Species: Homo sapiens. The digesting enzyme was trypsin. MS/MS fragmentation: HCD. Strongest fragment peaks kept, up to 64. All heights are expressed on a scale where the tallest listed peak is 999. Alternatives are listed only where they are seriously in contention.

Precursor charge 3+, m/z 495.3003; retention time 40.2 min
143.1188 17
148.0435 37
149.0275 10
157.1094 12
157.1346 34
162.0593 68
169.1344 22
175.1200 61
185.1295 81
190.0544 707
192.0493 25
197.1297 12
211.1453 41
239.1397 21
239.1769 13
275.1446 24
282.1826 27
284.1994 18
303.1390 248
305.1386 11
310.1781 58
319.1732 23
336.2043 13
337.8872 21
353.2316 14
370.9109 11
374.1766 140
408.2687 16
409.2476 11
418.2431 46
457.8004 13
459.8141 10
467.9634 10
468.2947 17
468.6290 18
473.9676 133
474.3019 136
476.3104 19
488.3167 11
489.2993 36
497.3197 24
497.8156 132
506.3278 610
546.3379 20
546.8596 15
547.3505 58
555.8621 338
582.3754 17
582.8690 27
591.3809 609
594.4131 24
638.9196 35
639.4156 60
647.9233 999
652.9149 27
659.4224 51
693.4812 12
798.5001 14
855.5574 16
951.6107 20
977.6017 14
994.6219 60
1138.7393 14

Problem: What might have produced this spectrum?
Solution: [Acetyl]-M[Oxidation]LAVPVRLKVGSR
Match confidence: 0.99

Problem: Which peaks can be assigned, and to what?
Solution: 157.1094 y1-18, 157.1346 int LA-28, 162.0593 a1, 169.1344 int VP-28, 175.1200 y1, 185.1295 int LA, 190.0544 b1, 197.1297 int VP, 239.1397 b2-64, 275.1446 a2, 284.1994 int LAV, 303.1390 b2, 310.1781 b3-64, 319.1732 y3, 353.2316 int PVR, 370.9109 y10^3, 374.1766 b3, 408.2687 y7^2, 409.2476 b4-64, 418.2431 y4, 457.8004 y8^2, 473.9676 prec-64^3, 474.3019 prec-64^3 iso1, 489.2993 prec-18^3, 497.3197 y9-18^2, 497.8156 y9-17^2, 506.3278 y9^2, 546.3379 y5, 546.8596 y10-18^2, 547.3505 y10-17^2, 555.8621 y10^2, 582.3754 y11-18^2, 582.8690 y11-17^2, 591.3809 y11^2, 594.4131 int PVRLK, 638.9196 y12-18^2, 639.4156 y12-17^2, 647.9233 y12^2, 659.4224 y6, 693.4812 int PVRLKV, 798.5001 y7-17, 994.6219 y9-17